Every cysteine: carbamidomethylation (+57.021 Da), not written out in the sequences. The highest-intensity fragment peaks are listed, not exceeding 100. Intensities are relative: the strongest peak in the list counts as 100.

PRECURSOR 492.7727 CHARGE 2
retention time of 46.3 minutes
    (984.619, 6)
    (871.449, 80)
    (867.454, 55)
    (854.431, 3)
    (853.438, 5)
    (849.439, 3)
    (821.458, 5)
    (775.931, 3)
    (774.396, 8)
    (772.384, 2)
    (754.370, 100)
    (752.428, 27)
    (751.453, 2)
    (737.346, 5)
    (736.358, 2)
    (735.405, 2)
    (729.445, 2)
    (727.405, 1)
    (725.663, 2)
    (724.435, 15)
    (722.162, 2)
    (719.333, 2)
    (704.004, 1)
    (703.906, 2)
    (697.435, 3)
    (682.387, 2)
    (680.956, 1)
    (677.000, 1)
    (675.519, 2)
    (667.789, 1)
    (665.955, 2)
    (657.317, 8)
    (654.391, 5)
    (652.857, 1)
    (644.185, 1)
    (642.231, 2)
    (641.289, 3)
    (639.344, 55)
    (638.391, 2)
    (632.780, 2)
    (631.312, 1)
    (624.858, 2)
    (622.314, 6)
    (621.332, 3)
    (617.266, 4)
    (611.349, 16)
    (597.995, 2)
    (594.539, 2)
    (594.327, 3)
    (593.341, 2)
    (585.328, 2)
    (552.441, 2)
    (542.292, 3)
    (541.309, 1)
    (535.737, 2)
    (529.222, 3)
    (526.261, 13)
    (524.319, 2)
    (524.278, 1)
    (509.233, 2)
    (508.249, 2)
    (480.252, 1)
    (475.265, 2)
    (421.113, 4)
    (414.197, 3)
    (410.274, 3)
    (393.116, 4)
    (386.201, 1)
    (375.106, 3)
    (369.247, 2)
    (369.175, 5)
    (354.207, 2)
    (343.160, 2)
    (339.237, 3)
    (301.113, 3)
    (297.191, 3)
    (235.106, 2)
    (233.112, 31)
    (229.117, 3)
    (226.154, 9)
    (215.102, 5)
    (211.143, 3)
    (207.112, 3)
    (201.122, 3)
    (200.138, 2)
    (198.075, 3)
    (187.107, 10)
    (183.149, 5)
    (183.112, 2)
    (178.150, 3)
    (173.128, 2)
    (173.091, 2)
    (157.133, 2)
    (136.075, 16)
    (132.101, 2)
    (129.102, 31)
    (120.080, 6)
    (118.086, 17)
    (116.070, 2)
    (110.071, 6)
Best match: IPKANDLDV
Confidence: 99%
Precursor error: +2.1 ppm | Matched intensity: 55% | Bond coverage: 8 of 8 | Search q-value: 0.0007 | Observed mass: 983.531 Da | Order taken from the database: none
Peak annotations:
  118.086 y1
  183.149 a2
  200.138 int(KA)
  201.122 int(DL-28)
  211.143 b2
  215.102 y2-18
  226.154 int(PK)
  229.117 int(DL)
  233.112 y2
  297.191 int(PKA)
  301.113 int(AND)
  339.237 b3
  343.160 int(NDL)
  410.274 b4
  414.197 int(ANDL)
  524.319 b5
  526.261 int(PKAND)
  611.349 a6
  621.332 b6-18
  622.314 b6-17
  639.344 b6
  724.435 a7
  735.405 b7-17
  752.428 b7
  774.396 y7
  849.439 b8-18
  853.438 y8-18
  854.431 y8-17
  867.454 b8
  871.449 y8

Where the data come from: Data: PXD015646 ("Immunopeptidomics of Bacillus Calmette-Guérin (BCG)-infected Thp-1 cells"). Sample preparation did not include digestion with a protease. Which instrument? Orbitrap Fusion Lumos.